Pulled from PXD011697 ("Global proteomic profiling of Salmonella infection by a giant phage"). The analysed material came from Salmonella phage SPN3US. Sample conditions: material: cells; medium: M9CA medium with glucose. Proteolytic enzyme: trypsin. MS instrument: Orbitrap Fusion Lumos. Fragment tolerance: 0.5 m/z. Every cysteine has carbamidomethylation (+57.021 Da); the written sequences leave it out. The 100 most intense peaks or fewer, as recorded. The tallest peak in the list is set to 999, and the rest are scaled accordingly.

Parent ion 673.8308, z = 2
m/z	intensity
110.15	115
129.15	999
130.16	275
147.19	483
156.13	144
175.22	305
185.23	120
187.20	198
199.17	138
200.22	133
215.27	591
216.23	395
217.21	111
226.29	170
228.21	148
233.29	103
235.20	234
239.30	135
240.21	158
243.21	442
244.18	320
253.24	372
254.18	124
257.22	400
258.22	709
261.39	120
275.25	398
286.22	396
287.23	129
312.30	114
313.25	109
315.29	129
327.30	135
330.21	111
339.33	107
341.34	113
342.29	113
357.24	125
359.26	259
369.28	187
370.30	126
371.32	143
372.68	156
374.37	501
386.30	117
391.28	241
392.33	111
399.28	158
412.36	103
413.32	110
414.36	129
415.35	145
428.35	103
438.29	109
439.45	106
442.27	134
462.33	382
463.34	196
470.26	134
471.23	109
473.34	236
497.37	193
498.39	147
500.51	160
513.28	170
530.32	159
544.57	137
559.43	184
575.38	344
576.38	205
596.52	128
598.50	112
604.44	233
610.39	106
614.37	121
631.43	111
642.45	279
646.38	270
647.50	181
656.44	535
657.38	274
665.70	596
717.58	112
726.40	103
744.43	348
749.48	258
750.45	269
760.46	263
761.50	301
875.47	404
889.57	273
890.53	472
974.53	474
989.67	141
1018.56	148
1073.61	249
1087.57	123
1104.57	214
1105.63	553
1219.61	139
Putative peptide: LESQENALASER (0.99)
Molecular formula: C54H91N17O23 | Calculated monoisotopic mass: 1345.6474 Da | Precursor mass error: -0.2 ppm | Matched intensity: 19% | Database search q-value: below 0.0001 | Measured neutral mass: 1345.647 Da | Order taken from the database: L1-E2, S10-E11
Assigned peaks: 665.70 = precursor-NH3++, 215.27 = a2, 243.21 = b2, 462.33 = y4, 575.38 = y5, 175.22 = y1, 889.57 = y8, 646.38 = y6, 760.46 = y7, 391.28 = y3, 1104.57 = y10, 559.43 = a5, 312.30 = b3-H2O, 330.21 = b3